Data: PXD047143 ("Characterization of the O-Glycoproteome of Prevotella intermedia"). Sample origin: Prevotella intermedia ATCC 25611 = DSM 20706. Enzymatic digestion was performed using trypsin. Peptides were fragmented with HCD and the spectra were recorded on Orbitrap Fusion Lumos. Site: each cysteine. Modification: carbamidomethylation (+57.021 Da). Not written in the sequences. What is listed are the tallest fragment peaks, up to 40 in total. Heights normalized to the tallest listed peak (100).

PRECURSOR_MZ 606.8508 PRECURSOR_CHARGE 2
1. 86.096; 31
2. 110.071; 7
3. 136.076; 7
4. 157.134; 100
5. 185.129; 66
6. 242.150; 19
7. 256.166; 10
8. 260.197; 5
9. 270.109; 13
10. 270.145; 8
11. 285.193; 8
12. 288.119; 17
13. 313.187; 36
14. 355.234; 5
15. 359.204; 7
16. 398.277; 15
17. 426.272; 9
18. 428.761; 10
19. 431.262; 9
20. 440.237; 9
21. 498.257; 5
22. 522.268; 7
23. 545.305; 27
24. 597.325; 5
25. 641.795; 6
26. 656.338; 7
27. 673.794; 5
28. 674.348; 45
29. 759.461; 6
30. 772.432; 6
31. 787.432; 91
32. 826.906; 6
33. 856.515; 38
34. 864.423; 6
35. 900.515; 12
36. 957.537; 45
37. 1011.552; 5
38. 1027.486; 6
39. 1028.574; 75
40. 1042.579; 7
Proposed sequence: AIAGILENGNLK [99%]
Modified residues: none
Molecular formula: C53H93N15O17
Theoretical neutral mass: 1211.6874 Da
Intensity explained: 78%
Bond coverage: 8 of 11
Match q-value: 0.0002
Precursor neutral mass: 1211.687 Da
Residues whose order the peaks leave open: A1-I2, G9-N10, L11-K12
Assignments:
1. 86.096; 31 = L/I immonium
2. 110.071; 7 = unassigned
3. 136.076; 7 = unassigned
4. 157.134; 100 = a2
5. 185.129; 66 = b2
6. 242.150; 19 = internal IAG
7. 256.166; 10 = b3
8. 260.197; 5 = y2
9. 270.109; 13 = unassigned
10. 270.145; 8 = unassigned
11. 285.193; 8 = a4
12. 288.119; 17 = unassigned
13. 313.187; 36 = b4
14. 355.234; 5 = internal IAGI
15. 359.204; 7 = unassigned
16. 398.277; 15 = a5
17. 426.272; 9 = b5
18. 428.761; 10 = unassigned
19. 431.262; 9 = y4
20. 440.237; 9 = unassigned
21. 498.257; 5 = unassigned
22. 522.268; 7 = unassigned
23. 545.305; 27 = y5
24. 597.325; 5 = unassigned
25. 641.795; 6 = unassigned
26. 656.338; 7 = y6-H2O
27. 673.794; 5 = unassigned
28. 674.348; 45 = y6
29. 759.461; 6 = unassigned
30. 772.432; 6 = unassigned
31. 787.432; 91 = y7
32. 826.906; 6 = unassigned
33. 856.515; 38 = unassigned
34. 864.423; 6 = unassigned
35. 900.515; 12 = y8
36. 957.537; 45 = y9
37. 1011.552; 5 = y10-NH3
38. 1027.486; 6 = unassigned
39. 1028.574; 75 = y10
40. 1042.579; 7 = unassigned